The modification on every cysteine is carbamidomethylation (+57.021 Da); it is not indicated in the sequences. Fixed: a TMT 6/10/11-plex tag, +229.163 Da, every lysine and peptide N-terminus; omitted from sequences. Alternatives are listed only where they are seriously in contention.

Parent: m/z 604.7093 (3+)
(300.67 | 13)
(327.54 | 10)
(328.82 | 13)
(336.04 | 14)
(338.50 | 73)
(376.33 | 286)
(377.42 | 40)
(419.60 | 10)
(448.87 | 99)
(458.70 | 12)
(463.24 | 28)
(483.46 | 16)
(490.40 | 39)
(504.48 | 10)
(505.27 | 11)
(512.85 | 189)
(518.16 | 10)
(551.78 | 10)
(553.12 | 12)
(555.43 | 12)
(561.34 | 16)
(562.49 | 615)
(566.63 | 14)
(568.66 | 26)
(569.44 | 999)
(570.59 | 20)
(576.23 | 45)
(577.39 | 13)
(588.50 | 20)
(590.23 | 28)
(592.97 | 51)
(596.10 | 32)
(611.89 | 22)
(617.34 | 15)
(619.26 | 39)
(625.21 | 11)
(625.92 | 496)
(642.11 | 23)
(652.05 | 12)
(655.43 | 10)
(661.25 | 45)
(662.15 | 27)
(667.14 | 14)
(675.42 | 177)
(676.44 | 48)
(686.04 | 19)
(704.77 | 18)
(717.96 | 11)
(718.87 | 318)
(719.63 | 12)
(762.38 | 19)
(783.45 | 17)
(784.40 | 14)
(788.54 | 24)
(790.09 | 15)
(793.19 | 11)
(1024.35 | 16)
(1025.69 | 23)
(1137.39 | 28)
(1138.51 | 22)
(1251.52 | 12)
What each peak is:
m/z 376.33: y1
m/z 562.49: y2
m/z 675.42: y3
m/z 788.54: y4
m/z 448.87: b6^2
m/z 512.85: b7^2
m/z 569.44: b8^2
m/z 625.92: b9^2
m/z 718.87: b10^2
m/z 377.42: y1 iso1
m/z 676.44: y3 iso1
Candidates:
#1 PTVQQLQILWK, firm, 99%
Modifications: only the fixed ones
Formula: C80[13C]8H144N18[15N]2O20
Calculated monoisotopic mass: 1811.1075 Da
Precursor mass error: -0.8 ppm

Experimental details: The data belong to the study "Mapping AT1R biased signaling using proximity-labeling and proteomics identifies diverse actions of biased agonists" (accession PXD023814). The sample is from Homo sapiens. Conditions of this sample: material: cells (streptavidin-enriched proximity-labeled proteins); genotype: doxycycline-inducible AT1R-APEX overexpression; extract: biotin-streptavidin enrichment; method: TMT multiplexed labeling, Orbitrap. Protease: trypsin. MS2 fragmentation method: CID. Fragment tolerance: 0.5 m/z.